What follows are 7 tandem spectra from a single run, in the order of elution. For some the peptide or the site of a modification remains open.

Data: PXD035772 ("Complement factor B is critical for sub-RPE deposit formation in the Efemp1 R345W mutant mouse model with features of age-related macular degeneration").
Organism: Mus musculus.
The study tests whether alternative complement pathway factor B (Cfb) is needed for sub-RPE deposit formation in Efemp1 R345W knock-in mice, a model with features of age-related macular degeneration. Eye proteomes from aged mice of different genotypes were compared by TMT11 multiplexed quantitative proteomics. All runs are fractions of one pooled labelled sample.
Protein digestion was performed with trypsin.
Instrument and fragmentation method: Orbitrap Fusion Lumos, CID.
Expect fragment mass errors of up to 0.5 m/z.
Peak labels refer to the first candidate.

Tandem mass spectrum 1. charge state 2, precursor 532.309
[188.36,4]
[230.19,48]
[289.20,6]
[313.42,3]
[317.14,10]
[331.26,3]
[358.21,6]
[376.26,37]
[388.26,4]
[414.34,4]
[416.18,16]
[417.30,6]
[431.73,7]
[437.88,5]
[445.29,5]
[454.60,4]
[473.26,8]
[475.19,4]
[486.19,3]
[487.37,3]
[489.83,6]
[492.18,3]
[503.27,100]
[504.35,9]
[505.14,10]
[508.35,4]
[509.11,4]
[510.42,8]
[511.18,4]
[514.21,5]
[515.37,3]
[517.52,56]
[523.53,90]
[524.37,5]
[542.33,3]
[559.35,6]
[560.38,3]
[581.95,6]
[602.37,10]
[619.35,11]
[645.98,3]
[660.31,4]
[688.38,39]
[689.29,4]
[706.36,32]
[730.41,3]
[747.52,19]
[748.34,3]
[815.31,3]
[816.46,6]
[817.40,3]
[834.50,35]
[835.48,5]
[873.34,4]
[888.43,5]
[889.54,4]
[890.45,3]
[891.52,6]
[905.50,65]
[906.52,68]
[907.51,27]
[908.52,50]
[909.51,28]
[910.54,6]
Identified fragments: none made
Hits: no reliable match

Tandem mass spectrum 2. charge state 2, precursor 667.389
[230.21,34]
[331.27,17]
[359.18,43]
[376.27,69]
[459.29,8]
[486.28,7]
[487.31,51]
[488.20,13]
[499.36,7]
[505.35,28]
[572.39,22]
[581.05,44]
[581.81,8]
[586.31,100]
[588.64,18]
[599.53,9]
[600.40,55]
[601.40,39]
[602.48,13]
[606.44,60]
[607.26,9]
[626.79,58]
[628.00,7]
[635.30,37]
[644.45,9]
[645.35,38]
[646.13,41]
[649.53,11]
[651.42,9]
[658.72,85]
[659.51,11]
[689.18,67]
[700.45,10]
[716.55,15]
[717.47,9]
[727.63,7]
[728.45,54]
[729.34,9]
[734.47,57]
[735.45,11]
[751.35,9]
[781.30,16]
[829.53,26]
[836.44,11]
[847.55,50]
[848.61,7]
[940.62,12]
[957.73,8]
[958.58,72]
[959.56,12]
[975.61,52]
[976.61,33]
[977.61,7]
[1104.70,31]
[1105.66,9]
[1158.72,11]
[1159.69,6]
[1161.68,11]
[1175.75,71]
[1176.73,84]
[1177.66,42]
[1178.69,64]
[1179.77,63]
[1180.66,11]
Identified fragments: y1 +K(+229.16) (376.27); y2 +E (505.35); y3 +T (606.44); y4 +Q (734.47); y5 +L (847.55); y6 +Q (975.61); b1 +(+229.16)-E (359.18); b2 +Q (487.31); b3 +L (600.40); b4 +Q (728.45); b5 +T (829.53); b6 +E (958.58); y4-H2O (716.55); y6-H2O (957.73); b6-H2O (940.62); a1 (331.27); a2 (459.29); a3 (572.39); a4 (700.45); parent-H2O 2+ (658.72); b2 M+1 (488.20); y3 M+1 (607.26); b4 M+1 (729.34); y4 M+1 (735.45); y5 M+1 (848.61); b6 M+1 (959.56); y6 M+1 (976.61)
Hits:
1. (+229.16)-EQLQTEK(+229.16) (prob. 0.90)

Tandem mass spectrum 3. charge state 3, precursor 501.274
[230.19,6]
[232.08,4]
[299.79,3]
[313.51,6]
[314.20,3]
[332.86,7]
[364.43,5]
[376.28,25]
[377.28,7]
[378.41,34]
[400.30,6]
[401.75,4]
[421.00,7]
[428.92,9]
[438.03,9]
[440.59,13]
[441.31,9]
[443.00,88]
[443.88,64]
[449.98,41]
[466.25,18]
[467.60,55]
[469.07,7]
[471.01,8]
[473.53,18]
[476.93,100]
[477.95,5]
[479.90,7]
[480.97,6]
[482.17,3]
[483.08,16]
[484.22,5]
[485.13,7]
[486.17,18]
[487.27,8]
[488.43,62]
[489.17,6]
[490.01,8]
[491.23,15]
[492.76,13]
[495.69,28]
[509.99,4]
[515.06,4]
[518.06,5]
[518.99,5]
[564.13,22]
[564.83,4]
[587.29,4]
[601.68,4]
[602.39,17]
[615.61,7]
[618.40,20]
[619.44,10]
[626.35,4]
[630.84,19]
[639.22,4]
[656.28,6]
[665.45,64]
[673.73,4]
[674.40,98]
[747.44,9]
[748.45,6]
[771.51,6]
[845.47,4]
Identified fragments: y1 +K(+229.16) (376.28); y3 +LE (618.40); y4 +E (747.44); y7 2+ +HC(+57.02)E (587.29); b2 +(+229.16)-VH (466.25); b3 +C(+57.02) (626.35); b4 2+ +E (378.41); b5 2+ +E (443.00); b7 2+ +LE (564.13); y1 M+1 (377.28); y3 M+1 (619.44)
Hits:
1. (+229.16)-VHC(+57.02)EELEK(+229.16) (prob. 0.70)

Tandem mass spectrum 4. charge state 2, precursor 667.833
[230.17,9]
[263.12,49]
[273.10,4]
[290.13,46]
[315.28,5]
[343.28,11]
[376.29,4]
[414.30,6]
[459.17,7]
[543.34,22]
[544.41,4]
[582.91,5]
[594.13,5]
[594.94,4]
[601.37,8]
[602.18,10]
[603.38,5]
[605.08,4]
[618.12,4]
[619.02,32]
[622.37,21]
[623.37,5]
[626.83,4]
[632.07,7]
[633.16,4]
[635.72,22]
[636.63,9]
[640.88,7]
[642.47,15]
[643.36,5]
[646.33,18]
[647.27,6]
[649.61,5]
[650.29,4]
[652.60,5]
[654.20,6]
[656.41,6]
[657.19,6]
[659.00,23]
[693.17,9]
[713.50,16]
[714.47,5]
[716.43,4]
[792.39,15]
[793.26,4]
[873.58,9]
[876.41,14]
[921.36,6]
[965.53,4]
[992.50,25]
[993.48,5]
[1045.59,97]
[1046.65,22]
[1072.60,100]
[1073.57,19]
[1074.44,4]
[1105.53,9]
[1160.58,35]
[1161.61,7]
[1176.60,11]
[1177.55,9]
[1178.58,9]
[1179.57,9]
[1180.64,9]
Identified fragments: none made
Hits: no reliable match

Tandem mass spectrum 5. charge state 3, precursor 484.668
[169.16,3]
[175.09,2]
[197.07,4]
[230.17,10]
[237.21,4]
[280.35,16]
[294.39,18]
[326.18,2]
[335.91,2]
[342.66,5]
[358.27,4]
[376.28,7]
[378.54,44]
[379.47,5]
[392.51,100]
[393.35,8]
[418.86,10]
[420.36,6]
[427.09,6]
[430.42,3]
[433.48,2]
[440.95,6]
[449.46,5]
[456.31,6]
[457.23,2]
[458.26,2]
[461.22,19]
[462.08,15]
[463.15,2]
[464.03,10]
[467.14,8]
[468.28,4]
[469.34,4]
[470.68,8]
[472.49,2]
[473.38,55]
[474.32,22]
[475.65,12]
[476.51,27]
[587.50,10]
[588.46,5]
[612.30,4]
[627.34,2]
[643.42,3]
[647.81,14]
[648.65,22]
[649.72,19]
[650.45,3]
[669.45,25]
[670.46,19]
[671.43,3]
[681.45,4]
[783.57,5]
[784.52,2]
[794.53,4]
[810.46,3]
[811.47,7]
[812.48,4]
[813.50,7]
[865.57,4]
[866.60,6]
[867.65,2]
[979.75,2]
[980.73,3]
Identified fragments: y1 +K(+229.16) (376.28); y2 +P (473.38); y4 +PV (669.45); y6 +PV (865.57); y6 2+ (433.48); b1 +(+229.16)-K(+229.16) (587.50); b1 2+ (294.39); b3 +PV (783.57); b3 2+ (392.51); b4 2+ +P (440.95); b5 +V (979.75); y1-H2O (358.27); y2-NH3 (456.31); y2-NH3 M+1 (457.23); y2 M+1 (474.32); b1 M+1 (588.46); b3 M+1 (784.52)
Hits:
1. (+229.16)-K(+229.16)PVPVPK(+229.16) (prob. 0.70)

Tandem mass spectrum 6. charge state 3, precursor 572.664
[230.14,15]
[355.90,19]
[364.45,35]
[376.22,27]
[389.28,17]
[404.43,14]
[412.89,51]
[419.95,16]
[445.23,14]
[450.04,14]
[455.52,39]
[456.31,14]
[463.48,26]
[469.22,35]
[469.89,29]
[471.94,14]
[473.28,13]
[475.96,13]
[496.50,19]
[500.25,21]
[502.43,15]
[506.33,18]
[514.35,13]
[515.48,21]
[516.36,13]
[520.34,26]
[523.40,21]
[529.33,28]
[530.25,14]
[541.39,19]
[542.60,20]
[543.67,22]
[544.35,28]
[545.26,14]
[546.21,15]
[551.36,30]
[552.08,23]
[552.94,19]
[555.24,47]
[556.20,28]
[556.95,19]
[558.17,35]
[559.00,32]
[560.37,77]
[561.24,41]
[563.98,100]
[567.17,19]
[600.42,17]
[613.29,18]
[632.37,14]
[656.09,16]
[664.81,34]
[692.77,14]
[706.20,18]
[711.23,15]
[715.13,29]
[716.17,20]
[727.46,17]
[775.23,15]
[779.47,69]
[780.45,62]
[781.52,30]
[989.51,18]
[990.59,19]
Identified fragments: y3 +TLR (389.28); y5 +NE (632.37); y6 +F (779.47); y8 +PI (989.51); b3 +(+229.16)-RNL (613.29); b4 +N (727.46); b4 2+ (364.45); b5 2+ +P (412.89); b6 2+ +I (469.22); b9 2+ +FNE (664.81); b10 2+ +T (715.13); b2 or y4-H2O (500.25)
Hits:
1. (+229.16)-RNLNPIFNETLR (prob. 0.45)

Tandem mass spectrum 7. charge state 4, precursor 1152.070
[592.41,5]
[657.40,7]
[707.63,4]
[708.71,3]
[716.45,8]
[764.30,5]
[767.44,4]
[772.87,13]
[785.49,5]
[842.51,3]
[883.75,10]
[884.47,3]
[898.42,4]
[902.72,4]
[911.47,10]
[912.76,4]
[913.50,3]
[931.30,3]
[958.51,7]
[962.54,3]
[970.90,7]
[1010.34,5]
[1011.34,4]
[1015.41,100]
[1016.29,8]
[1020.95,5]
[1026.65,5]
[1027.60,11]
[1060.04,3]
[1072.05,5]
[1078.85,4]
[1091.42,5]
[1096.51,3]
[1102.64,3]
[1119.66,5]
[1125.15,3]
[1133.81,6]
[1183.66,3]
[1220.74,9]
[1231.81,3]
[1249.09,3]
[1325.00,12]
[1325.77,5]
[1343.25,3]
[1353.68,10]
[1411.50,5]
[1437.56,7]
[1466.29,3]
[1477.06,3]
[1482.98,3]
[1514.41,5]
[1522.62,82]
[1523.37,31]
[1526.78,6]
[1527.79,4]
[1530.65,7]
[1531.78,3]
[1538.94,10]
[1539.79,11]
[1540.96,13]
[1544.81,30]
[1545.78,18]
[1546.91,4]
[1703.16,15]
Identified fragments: none made
Hits: no confident match